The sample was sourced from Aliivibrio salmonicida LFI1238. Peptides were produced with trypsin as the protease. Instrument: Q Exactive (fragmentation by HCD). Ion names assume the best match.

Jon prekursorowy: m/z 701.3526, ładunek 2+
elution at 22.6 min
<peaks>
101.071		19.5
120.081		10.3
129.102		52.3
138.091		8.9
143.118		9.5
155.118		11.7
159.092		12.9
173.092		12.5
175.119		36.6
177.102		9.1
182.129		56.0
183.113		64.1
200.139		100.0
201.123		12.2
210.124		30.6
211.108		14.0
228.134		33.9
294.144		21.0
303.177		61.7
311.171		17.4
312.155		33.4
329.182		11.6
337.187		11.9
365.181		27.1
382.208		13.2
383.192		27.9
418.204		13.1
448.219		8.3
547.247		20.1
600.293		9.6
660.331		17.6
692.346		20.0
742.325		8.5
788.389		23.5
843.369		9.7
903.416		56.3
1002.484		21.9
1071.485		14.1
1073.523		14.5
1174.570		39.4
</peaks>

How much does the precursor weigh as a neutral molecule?
The neutral mass is 1400.691 Da, from (m/z − 1.00728) × 2.

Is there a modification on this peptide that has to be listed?
No, nothing to report.

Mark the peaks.
175.119 is y1, 303.177 is y3, 418.204 is y4, 547.247 is y5, 660.331 is y6, 788.389 is y7, 903.416 is y8, 1002.484 is y9, 1073.523 is y10, 1174.570 is y11, 228.134 is b2, 329.182 is b3, 210.124 is b2-H2O, 211.108 is b2-NH3, 311.171 is b3-H2O, 312.155 is b3-NH3, 382.208 is b4-H2O, 383.192 is b4-NH3, 101.071 is a1, 200.139 is a2, 692.346 is p-H2O 2+, 173.092 is int. TA, 183.113 is int. VT-H2O, 201.123 is int. VT

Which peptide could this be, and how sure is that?
#1 QVTAVDQIEDGAR (0.99)

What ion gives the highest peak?
m/z 200.139 is identified as a2, representing the first 2 residues (QV), charge 1+, minus CO.

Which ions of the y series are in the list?
y1, y3, y4, y5, y6, y7, y8, y9, y10 and y11.